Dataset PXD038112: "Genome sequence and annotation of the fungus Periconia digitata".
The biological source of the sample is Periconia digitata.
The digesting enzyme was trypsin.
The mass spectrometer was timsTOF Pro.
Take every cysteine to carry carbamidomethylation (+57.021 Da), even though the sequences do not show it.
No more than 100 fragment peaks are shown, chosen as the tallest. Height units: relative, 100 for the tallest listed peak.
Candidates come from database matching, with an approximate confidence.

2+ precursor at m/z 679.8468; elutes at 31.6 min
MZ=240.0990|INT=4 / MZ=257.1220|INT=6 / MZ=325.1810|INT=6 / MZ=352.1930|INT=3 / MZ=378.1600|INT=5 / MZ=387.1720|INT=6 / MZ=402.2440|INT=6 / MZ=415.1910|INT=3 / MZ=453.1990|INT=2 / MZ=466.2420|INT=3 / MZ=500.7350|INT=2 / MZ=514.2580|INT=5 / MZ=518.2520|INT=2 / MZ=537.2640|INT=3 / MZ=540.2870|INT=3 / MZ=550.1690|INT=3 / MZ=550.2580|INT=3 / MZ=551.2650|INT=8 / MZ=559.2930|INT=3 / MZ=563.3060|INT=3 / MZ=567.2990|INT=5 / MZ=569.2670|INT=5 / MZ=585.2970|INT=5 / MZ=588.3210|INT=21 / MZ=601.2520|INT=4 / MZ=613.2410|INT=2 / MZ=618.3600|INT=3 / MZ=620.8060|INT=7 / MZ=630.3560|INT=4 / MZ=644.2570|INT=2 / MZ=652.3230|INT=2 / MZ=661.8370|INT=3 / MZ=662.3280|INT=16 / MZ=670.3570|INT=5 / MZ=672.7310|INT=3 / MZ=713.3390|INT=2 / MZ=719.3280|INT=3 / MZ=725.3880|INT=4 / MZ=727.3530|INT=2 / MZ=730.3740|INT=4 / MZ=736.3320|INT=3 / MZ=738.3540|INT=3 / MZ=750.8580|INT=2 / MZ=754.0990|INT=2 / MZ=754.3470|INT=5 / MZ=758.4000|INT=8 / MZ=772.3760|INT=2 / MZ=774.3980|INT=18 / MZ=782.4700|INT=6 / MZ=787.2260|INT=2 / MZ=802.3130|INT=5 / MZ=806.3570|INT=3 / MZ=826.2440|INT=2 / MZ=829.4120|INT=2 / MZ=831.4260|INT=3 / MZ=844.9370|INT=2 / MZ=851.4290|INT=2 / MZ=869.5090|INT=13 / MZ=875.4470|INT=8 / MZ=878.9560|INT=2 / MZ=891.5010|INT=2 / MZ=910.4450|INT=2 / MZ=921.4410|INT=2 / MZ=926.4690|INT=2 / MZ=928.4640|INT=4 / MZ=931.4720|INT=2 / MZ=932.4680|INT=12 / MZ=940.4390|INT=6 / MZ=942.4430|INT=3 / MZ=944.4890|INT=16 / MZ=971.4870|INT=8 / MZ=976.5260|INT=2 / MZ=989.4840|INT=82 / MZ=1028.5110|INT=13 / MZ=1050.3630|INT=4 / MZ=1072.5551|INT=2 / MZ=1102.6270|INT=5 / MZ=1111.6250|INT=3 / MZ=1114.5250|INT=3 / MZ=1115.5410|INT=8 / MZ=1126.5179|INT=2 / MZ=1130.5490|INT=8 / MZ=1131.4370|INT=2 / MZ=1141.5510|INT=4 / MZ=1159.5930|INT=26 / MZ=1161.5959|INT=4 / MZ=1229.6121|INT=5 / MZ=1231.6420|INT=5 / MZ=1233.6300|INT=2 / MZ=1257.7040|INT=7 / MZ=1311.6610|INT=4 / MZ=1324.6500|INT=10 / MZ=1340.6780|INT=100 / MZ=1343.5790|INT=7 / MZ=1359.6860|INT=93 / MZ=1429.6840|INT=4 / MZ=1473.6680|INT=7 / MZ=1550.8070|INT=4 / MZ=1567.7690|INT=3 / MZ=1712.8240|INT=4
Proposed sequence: QAGIGGTWWINR (0.99)
Mods: none
Molecular formula: C62H91N19O16
Matched intensity: 27%
Source protein: Flavin-containing monooxygenase (PDIGIT_LOCUS897, A0A9W4U2Z8)
Residues: 52-63
Organism: Periconia digitata
Neutral mass: 1357.679 Da
Peak assignments:
* 402.2440 = y3
* 588.3210 = y4
* 774.3980 = y5
* 875.4470 = y6
* 932.4680 = y7
* 989.4840 = y8
* 1159.5930 = y10
* 257.1220 = b3
* 585.2970 = b7
* 971.4870 = y8-H2O
* 240.0990 = b3-NH3
* 352.1930 = b4-H2O
* 466.2420 = b6-H2O
* 754.3470 = b8-NH3